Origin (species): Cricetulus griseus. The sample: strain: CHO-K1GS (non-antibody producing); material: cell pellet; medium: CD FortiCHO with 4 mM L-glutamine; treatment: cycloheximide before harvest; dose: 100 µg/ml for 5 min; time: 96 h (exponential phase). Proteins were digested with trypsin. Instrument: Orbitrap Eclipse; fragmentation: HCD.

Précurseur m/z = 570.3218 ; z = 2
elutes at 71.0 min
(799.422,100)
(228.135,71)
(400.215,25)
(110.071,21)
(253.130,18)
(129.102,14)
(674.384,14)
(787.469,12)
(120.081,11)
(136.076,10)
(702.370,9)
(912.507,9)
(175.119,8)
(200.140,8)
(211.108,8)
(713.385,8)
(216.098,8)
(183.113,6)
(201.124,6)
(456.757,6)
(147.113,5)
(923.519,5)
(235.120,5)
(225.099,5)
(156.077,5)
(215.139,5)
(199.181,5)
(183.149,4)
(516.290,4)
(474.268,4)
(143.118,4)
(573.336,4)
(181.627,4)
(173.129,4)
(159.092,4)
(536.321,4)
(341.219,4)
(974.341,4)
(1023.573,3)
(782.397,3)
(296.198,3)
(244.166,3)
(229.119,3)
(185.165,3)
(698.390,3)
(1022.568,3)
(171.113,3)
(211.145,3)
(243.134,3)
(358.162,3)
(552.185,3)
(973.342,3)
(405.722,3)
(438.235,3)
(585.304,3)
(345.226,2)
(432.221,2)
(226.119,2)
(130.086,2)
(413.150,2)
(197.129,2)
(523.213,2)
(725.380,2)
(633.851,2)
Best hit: LNIPWNNIR
Match probability: 99%
PTMs: none; Calculated monoisotopic mass: 1138.6247 Da; Intensity explained: 51%; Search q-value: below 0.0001; Observed mass: 1138.629 Da
What each peak is: 175.119 y1 | 516.290 y4 | 702.370 y5 | 799.422 y6 | 400.215 y6++ | 912.507 y7 | 456.757 y7++ | 228.135 b2 | 341.219 b3 | 782.397 y6-NH3 | 211.108 b2-NH3 | 200.140 a2 | 183.149 int. IP-CO | 211.145 int. IP | 159.092 immonium W
Likely co-fragmented peptide: SQLLKDPQVLFAGYK [z=3] - 147.113 y1 | 216.098 b2 | 438.235 y4 | 585.304 y5 | 698.390 y6 | 1022.568 y9